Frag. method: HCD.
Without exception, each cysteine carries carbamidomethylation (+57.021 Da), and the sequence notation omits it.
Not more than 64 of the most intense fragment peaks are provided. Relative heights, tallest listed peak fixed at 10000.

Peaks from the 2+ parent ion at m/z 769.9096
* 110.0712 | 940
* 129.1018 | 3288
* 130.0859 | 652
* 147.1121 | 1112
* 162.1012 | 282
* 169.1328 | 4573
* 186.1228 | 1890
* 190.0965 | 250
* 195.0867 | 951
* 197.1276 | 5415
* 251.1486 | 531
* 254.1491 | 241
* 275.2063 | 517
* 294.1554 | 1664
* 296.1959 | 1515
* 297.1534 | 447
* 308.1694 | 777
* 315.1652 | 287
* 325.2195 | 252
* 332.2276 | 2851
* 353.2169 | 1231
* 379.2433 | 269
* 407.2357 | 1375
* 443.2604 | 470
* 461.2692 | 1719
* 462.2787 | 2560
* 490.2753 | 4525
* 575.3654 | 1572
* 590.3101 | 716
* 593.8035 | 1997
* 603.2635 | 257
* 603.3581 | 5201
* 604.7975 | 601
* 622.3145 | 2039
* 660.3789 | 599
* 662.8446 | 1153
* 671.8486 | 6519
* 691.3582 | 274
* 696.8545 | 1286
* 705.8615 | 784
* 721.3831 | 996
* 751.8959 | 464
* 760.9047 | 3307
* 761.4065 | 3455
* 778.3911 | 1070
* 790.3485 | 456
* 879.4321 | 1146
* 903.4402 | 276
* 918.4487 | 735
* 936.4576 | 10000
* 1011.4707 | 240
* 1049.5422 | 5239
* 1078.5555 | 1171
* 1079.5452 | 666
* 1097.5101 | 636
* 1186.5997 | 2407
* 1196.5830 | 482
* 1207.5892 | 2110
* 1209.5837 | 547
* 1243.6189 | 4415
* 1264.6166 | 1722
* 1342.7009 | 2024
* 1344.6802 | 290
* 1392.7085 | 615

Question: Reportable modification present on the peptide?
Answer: No, there is none to report.

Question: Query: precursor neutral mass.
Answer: Neutral mass = 2 × (m/z − 1.00728) = 1537.805 Da.

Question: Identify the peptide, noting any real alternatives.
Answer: PVVGHLGTSTEEGKK, probability 99%

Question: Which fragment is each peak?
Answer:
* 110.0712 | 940 Imm-H
* 129.1018 | 3288 y1-H2O
* 130.0859 | 652 y1-NH3
* 147.1121 | 1112 y1
* 162.1012 | 282 unassigned
* 169.1328 | 4573 a2
* 186.1228 | 1890 int. GK
* 190.0965 | 250 unassigned
* 195.0867 | 951 int. GH
* 197.1276 | 5415 b2
* 251.1486 | 531 int. HL
* 254.1491 | 241 unassigned
* 275.2063 | 517 y2
* 294.1554 | 1664 int. VGH
* 296.1959 | 1515 b3
* 297.1534 | 447 int. EGK-H2O
* 308.1694 | 777 int. GHL
* 315.1652 | 287 int. EGK
* 325.2195 | 252 a4
* 332.2276 | 2851 y3
* 353.2169 | 1231 b4
* 379.2433 | 269 unassigned
* 407.2357 | 1375 int. VGHL
* 443.2604 | 470 y4-H2O
* 461.2692 | 1719 y4
* 462.2787 | 2560 a5
* 490.2753 | 4525 b5
* 575.3654 | 1572 a6
* 590.3101 | 716 y5
* 593.8035 | 1997 y11++
* 603.2635 | 257 unassigned
* 603.3581 | 5201 b6
* 604.7975 | 601 unassigned
* 622.3145 | 2039 y12++
* 660.3789 | 599 b7
* 662.8446 | 1153 y13-H2O++
* 671.8486 | 6519 y13++
* 691.3582 | 274 y6
* 696.8545 | 1286 b14++
* 705.8615 | 784 unassigned
* 721.3831 | 996 y14++
* 751.8959 | 464 unassigned
* 760.9047 | 3307 precursor-H2O++
* 761.4065 | 3455 precursor-H2O++ isotope
* 778.3911 | 1070 y7
* 790.3485 | 456 unassigned
* 879.4321 | 1146 y8
* 903.4402 | 276 unassigned
* 918.4487 | 735 y9-H2O
* 936.4576 | 10000 y9
* 1011.4707 | 240 unassigned
* 1049.5422 | 5239 y10
* 1078.5555 | 1171 b11
* 1079.5452 | 666 unassigned
* 1097.5101 | 636 unassigned
* 1186.5997 | 2407 y11
* 1196.5830 | 482 unassigned
* 1207.5892 | 2110 b12
* 1209.5837 | 547 unassigned
* 1243.6189 | 4415 y12
* 1264.6166 | 1722 b13
* 1342.7009 | 2024 y13
* 1344.6802 | 290 unassigned
* 1392.7085 | 615 b14

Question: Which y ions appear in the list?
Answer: y1, y2, y3, y4, y5, y6, y7, y8, y9, y10, y11, y12, y13 and y14.